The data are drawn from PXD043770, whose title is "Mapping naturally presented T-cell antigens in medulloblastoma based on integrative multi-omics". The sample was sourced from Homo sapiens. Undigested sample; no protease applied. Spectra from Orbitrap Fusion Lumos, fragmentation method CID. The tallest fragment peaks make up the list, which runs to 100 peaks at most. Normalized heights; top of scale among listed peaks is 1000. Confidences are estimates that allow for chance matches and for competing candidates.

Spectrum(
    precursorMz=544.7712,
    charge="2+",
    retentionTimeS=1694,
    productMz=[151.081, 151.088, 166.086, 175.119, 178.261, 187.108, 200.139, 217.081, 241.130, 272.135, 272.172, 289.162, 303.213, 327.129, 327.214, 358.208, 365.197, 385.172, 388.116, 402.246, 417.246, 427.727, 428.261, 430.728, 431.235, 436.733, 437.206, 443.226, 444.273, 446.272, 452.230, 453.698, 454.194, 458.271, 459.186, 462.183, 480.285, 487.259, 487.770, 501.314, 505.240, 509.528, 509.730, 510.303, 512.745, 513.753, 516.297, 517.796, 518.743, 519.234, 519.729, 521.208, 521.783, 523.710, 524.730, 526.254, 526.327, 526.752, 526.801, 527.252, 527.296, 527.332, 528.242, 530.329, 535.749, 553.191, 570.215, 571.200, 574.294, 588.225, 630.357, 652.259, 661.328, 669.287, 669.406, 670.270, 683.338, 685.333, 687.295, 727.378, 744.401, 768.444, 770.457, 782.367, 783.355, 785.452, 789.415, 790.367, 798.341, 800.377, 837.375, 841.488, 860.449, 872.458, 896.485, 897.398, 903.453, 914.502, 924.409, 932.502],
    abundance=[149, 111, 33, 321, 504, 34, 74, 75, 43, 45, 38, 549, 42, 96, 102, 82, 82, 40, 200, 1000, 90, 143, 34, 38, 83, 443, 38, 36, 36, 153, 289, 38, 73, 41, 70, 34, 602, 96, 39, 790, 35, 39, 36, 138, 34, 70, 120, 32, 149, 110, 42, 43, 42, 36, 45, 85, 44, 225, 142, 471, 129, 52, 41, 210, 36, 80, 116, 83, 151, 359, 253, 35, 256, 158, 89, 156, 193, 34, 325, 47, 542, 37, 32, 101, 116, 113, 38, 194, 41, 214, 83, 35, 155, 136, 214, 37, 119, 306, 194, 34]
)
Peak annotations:
y3	402.25
y4	501.31
y2	289.16
y6	744.40
y7^2	436.73
b5	588.23
b6	687.30
y1	175.12
y5	630.36
b7	800.38
b6-H2O	669.29
b6-NH3	670.27
y7-H2O^2	427.73
y7	872.46
b7-NH3	783.36
b5-H2O	570.22
b7-H2O	782.37
y8^2	487.26
b3-H2O	327.13
b5-NH3	571.20
b2	217.08
b4	459.19
y6-NH3	727.38
y2-NH3	272.14
b8-NH3	897.40
Suggested sequence: DTQNEVLNR
ID confidence: 99%
Also possible: n/a
Molecular formula: C43H73N15O18
Cleavages seen: 8 of 8
Source protein: Pleckstrin homology domain-containing family A member 6 (PLEKHA6, Q9Y2H5)
Probable co-eluting peptide: SVIESPSTNR [z=2] - b2 187.11, y5 574.29, y6 661.33, y7 790.37, y8 903.45